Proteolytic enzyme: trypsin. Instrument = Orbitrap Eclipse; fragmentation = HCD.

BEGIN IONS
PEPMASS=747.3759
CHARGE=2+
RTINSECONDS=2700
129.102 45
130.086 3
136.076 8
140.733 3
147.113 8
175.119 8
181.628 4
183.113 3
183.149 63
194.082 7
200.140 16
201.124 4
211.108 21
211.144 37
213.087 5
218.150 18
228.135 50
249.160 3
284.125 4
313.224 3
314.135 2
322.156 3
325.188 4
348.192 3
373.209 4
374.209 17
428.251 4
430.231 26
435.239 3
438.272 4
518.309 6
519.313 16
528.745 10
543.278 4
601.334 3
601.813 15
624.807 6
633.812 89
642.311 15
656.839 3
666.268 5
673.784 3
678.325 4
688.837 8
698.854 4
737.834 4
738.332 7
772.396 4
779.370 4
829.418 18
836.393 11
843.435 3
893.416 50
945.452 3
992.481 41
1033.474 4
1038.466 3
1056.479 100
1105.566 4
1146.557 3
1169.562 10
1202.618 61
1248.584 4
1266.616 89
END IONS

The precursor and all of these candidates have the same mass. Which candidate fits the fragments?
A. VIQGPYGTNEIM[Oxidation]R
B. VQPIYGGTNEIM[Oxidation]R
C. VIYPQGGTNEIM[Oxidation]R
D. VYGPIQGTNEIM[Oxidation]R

Answer B: VQPIYGGTNEIM[Oxidation]R.

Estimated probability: 0.99
Interpreted peaks:
mz,ion
136.076,immonium Y
175.119,y1
183.149,PI-CO internal
200.140,a2
211.108,b2-NH3
211.144,PI internal
228.135,b2
322.156,y2
325.188,b3
374.209,PIY internal
435.239,y3
438.272,b4
528.745,y9^2
601.334,b5
601.813,y11-CH4SO^2
624.807,y11-H2O^2
633.812,y11^2
678.325,y5
688.837,y12-H2O^2
772.396,y7-CH4SO
779.370,y6
829.418,y8-CH4SO
836.393,y7
893.416,y8
992.481,y9-CH4SO
1038.466,y9-H2O
1056.479,y9
1105.566,y10-CH4SO
1169.562,y10
1202.618,y11-CH4SO
1266.616,y11